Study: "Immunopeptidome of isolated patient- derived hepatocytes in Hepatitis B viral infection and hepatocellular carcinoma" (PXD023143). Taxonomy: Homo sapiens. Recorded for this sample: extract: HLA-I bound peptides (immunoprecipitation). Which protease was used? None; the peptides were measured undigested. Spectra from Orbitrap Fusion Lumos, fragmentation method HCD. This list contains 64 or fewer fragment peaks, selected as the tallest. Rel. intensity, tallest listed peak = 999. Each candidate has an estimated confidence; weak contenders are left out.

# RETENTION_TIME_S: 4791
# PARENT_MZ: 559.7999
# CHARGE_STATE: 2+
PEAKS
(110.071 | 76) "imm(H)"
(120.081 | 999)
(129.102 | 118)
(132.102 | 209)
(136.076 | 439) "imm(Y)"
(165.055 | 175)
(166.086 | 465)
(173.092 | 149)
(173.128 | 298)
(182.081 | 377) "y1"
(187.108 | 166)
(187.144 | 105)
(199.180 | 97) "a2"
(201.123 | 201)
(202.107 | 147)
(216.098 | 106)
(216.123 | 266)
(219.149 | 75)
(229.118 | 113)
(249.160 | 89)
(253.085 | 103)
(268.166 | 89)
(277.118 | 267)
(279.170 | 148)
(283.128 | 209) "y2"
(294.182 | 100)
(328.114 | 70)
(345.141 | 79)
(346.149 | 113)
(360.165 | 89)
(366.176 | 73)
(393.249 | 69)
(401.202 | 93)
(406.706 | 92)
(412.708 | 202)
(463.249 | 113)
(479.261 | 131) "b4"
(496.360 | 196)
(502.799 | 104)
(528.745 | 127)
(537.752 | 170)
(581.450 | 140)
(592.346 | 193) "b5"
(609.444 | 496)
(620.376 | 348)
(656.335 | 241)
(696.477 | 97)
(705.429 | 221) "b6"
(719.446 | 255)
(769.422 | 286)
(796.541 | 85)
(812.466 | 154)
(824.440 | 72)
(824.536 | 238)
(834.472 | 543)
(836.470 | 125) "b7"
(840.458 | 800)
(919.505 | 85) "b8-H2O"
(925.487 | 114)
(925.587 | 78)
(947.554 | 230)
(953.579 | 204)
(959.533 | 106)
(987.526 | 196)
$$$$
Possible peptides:
- LLHDILMTY | firm, 99%
Mods: none
Chemical formula: C52H83N11O14S
Calculated mass: 1117.5842 Da
Explained intensity: 15%
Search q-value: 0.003
Protein: TBC1 domain family member 15 (TBC1D15, Q8TC07)
Taxon: Homo sapiens
Measured neutral mass: 1117.585 Da
Order not shown by the fragments: L1-D4